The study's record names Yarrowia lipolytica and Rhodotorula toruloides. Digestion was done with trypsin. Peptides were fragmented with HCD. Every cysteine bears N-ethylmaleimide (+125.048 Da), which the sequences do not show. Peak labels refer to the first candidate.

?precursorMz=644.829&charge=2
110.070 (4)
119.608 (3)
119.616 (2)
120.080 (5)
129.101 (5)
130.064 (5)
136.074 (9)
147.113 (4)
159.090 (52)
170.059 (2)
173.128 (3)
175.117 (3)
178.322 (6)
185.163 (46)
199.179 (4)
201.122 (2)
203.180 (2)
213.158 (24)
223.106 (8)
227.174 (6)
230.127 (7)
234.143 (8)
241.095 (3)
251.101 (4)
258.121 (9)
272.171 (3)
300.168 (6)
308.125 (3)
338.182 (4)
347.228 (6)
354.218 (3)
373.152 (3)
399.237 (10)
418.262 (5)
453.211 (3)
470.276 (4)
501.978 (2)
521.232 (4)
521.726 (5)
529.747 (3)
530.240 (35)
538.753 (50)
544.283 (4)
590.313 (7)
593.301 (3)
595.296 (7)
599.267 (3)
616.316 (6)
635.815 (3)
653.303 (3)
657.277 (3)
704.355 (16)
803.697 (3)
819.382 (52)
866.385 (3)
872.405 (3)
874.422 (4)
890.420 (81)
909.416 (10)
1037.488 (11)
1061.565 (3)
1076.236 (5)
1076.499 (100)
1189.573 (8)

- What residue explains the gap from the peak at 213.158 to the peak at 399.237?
  The step is 186.079; tryptophan (W) has residue mass 186.079 and matches it.

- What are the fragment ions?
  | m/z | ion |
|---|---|
| 1076.499 | y10+ |
| 890.420 | y9+ |
| 159.090 | W immonium |
| 819.382 | y8+ |
| 538.753 | y10++ |
| 185.163 | a2+ |
| 530.240 | y10-NH3++ |
| 213.158 | b2+ |
| 704.355 | y7+ |
| 399.237 | b3+ |
| 258.121 | WA internal |
| 1189.573 | y11+ |
| 234.143 | y2+ |
| 230.127 | WA-CO internal |
| 595.296 | y11++ |
| 590.313 | y6+ |
| 300.168 | LW internal |
| 347.228 | y3+ |
| 418.262 | y4+ |
| 129.101 | y1-H2O+ |
| 147.113 | y1+ |
| 470.276 | b4+ |
| 872.405 | y9-H2O+ |
| 173.128 | LS-CO internal |
| 373.152 | WAD internal |
| 529.747 | y10-H2O++ |
| 201.122 | LS internal |

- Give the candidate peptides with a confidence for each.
  VLWADNGDALSK (0.99)

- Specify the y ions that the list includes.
  y1, y2, y3, y4, y6, y7, y8, y9, y10 and y11.

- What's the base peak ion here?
  The peak at m/z 1076.499 belongs to y10+, i.e. the last 10 residues (WADNGDALSK), charge 1+.

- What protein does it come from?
  phosphoinositide 5-phosphatase (Rt10032_c08g3646, A0A511KGX8, Rhodotorula toruloides), residues 529 to 540; it is shared, with other genes numbering 3.